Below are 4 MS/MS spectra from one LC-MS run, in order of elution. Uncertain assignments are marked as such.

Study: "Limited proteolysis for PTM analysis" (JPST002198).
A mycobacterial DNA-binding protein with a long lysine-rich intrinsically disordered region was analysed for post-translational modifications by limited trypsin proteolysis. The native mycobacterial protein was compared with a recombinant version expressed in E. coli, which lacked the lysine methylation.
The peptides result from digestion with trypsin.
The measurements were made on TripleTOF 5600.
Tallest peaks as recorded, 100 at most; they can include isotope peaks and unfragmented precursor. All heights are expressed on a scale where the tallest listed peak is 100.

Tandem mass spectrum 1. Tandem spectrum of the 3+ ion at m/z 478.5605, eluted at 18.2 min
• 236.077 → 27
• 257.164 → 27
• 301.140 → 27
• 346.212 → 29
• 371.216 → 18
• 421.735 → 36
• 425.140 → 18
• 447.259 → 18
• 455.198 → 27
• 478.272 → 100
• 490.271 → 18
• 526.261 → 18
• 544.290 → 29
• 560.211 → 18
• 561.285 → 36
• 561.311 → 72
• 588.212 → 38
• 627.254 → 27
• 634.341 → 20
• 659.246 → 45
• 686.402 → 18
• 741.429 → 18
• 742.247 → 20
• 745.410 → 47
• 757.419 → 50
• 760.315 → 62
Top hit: DGDHYATLNTAQK
Posterior probability: 90%
Explained intensity: 36%
Cleavages seen: 6 of 12
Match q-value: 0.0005
Protein match: Oligopeptidase A (prlC, P27298)
Matched peaks: y3 +AQK 346.212, y4 +T 447.259, y5 +N 561.311, b4 425.140, b5 +Y 588.212, b6 +A 659.246, y2-H2O 257.164, y7-H2O 757.419, a5 560.211

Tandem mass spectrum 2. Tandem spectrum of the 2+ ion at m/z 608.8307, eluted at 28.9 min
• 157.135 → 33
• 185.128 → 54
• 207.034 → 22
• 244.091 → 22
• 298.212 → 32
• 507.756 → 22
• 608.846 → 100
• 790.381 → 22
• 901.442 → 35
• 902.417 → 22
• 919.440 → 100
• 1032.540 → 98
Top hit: LALVEWAAGMR
Posterior probability: 60%
Other contenders: ALLENTELSAR 15%
Matched peaks under the best match: y8 919.440, y9 +L 1032.540, b2 +LA 185.128, b3 +L 298.212, y8-H2O 901.442, y8-NH3 902.417, y9-H2O 2+ 507.756, a2 157.135

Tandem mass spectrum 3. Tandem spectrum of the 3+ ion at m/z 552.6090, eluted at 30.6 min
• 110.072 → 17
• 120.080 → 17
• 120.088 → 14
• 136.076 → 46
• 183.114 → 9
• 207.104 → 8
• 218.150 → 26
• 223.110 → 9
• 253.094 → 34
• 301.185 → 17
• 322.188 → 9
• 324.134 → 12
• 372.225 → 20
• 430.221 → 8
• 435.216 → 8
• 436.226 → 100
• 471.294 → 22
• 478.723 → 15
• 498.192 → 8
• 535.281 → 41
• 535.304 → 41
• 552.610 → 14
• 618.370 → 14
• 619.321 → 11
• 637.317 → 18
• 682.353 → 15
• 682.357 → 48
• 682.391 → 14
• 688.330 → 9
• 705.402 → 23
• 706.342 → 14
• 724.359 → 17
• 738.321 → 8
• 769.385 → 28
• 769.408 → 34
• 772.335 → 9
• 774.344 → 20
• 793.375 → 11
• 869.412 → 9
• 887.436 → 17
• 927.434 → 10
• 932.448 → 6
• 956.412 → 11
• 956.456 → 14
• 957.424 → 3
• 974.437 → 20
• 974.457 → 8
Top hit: IAHDISSYSFVAM[Oxidation]AK
Posterior probability: 99%
Explained intensity: 65%
Cleavages seen: 7 of 14
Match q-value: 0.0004
Protein match: Enoyl-[acyl-carrier-protein] reductase [NADH] FabI (fabI, P0AEK5)
Matched peaks: y2 +AK 218.150, y4 +AM[Oxidation] 436.226, y5 +V 535.281, y6 +F 682.357, y7 +S 769.385, y8 +Y 932.448, b3 +IAH 322.188, b7 724.359, b8 +Y 887.436, b9 +S 974.457, y3-CH4SO 301.185, y4-CH4SO 372.225, y5-CH4SO 471.294, b6-H2O 619.321, b7-H2O 706.342, b8-H2O 869.412, b8-H2O 2+ 435.216, b9-H2O 956.456, b9-H2O 2+ 478.723, b12-H2O 2+ 637.317, prec 3+ 552.610, internal HD 253.094, H immonium 110.072, F immonium 120.080, Y immonium 136.076

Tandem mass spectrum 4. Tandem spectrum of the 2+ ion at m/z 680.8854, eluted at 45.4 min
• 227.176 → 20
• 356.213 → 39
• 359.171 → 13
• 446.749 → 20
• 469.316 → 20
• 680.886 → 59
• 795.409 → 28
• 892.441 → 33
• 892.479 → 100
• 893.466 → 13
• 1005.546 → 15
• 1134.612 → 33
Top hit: LLEIPFNPVYR
Posterior probability: 90%
Explained intensity: 78%
Cleavages seen: 4 of 10
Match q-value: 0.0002
Protein match: Esterase FrsA (frsA, Q8X7N7)
Matched peaks: y6 795.409, y7 +P 892.479, y8 +I 1005.546, y9 +E 1134.612, b2 +LL 227.176, b3 +E 356.213, prec 2+ 680.886, internal PFN 359.171